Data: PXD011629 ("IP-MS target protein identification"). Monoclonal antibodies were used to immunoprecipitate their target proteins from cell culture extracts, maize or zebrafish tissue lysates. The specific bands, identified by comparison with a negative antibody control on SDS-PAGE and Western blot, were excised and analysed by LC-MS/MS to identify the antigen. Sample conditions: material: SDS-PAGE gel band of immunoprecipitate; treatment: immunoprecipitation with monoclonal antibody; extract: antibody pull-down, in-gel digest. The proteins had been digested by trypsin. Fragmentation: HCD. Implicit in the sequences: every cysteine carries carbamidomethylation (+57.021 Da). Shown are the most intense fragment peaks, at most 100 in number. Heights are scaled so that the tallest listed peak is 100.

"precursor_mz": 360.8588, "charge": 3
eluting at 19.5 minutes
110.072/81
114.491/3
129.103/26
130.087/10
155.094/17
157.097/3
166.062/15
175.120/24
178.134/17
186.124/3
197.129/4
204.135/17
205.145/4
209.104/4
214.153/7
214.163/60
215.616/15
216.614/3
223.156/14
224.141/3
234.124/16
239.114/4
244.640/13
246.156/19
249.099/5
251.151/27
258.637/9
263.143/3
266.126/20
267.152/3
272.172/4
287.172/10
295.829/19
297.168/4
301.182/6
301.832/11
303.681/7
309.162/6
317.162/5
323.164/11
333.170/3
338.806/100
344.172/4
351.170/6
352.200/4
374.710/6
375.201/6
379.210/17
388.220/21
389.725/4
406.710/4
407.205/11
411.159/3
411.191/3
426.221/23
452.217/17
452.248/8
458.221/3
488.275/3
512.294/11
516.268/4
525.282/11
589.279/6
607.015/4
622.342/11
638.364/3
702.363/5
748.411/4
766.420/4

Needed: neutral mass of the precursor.
M = (m/z − 1.00728) × 3 = 1079.555 Da.

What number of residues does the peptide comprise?
Its length is 9 residues.

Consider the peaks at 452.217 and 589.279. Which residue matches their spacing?
It works out to 137.062, which fits histidine (H) (residue mass 137.059).

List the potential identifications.
LHQLHTM[+15.9949]GK
Chance of being right: 95%
Next best: none in contention

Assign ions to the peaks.
110.072: immonium H, 129.103: y1-H2O, 130.087: y1-NH3, 186.124: y2-H2O, 204.135: y2, 223.156: a2, 251.151: b2, 287.172: y3-CH4SO, 323.164: y8(3+), 351.170: y3, 352.200: int(LHT), 379.210: b3, 388.220: y4-CH4SO, 406.710: y7-H2O(2+), 407.205: y7-NH3(2+), 452.217: y4, 516.268: int(HQLH), 525.282: y5-CH4SO, 589.279: y5, 638.364: y6-CH4SO, 702.363: y6, 766.420: y7-CH4SO